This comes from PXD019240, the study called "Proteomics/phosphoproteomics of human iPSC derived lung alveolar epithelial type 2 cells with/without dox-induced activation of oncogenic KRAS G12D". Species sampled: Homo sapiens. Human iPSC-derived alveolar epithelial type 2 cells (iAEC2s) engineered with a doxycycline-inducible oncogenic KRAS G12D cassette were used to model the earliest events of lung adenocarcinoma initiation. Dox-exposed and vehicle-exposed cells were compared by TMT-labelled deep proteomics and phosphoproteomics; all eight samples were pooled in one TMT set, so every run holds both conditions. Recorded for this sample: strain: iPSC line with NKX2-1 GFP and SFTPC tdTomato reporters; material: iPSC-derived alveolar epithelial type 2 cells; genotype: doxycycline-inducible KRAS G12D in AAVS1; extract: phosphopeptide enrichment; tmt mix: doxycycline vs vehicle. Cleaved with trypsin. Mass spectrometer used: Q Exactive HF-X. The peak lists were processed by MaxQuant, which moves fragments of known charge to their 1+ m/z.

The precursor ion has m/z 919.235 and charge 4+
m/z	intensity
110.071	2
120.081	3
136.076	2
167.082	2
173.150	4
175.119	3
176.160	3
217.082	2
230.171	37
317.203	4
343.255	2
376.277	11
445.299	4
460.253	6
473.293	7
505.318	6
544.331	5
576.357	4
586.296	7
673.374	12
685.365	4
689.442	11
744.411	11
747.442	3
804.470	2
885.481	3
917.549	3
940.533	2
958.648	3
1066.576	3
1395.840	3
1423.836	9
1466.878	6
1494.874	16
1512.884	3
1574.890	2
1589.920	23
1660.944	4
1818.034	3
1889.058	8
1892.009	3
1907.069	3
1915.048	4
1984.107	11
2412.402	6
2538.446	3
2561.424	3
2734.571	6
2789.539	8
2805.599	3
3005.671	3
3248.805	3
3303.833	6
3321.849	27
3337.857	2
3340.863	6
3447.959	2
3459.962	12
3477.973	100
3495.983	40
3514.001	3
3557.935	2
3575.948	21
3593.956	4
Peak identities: y1 +K(tmt) 376.277 | y2 +E 505.318 | y3 +A 576.357 | y4 +L 689.442 | y5 +D 804.470 | y6 +L 917.549 | y10 1589.920 | y12 +ID 1818.034 | b1 +(tmt)-S 317.203 | b3 +GV 473.293 | b4 +A 544.331 | b5 +E 673.374 | b6 +A 744.411 | b8 +PV 940.533 | y14-H3PO4 1984.107 | y16-H3PO4 2412.402 | b10-H3PO4 1066.576 | b11-H3PO4 1423.836 | b12-H3PO4 1494.874 | a3 445.299 | tag ion 230.171
Potential peptides:
* (tmt)-SGVAEAPVGS(ph)K(tmt)APS(ph)IDGK(tmt)EELDLAEK(tmt): very strong
Elemental formula: C143[13C]16H267N33[15N]4O56P2 | Theoretical neutral mass: 3672.9076 Da | Backbone bonds with an ion: 14 of 25 | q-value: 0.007 | Source protein: Bromodomain-containing protein 8 (BRD8, Q9H0E9) | Location: 374-399 | Precursor neutral mass: 3672.911 Da | Order taken from the database: G2-V3, P7-V8, G9-S14, I15-D16, G17-E20